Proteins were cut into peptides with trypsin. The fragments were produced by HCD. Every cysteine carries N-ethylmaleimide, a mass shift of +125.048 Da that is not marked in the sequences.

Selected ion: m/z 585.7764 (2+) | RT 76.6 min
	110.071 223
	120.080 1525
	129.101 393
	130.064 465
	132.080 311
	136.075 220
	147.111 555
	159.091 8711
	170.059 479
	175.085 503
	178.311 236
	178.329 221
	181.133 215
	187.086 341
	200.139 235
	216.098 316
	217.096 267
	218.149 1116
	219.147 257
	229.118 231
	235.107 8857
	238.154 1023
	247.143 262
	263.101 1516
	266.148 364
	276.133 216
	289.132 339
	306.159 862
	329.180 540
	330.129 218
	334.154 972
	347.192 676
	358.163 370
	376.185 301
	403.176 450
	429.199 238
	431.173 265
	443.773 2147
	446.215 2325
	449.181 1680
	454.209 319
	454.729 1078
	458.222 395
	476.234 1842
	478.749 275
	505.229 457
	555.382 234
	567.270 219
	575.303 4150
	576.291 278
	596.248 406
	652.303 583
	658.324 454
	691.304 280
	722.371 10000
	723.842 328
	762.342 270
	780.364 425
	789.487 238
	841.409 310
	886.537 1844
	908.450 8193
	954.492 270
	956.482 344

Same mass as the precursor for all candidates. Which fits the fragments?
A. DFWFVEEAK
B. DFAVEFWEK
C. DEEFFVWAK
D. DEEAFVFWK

Option A, DFWFVEEAK. Per candidate, the matched b and y ions number 11 for A, 4 for B, 2 for C and 2 for D.

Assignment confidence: high
Fragment assignments: 722.371 = y6, 235.107 = a2, 159.091 = imm(W), 908.450 = y7, 575.303 = y5, 446.215 = y7-NH3^2+, 476.234 = y4, 449.181 = b3, 120.080 = imm(F), 263.101 = b2, 218.149 = y2, 454.729 = y7^2+, 334.154 = int. FW, 306.159 = int. FW-CO, 347.192 = y3, 147.111 = y1, 329.180 = y3-H2O, 505.229 = int. FVEE, 596.248 = b4, 458.222 = y4-H2O, 129.101 = y1-H2O, 358.163 = int. VEE, 376.185 = int. FVE, 431.173 = b3-H2O, 247.143 = int. FV, 219.147 = int. FV-CO, 429.199 = int. VEEA, 200.139 = y2-H2O, 229.118 = int. VE, 330.129 = int. EEA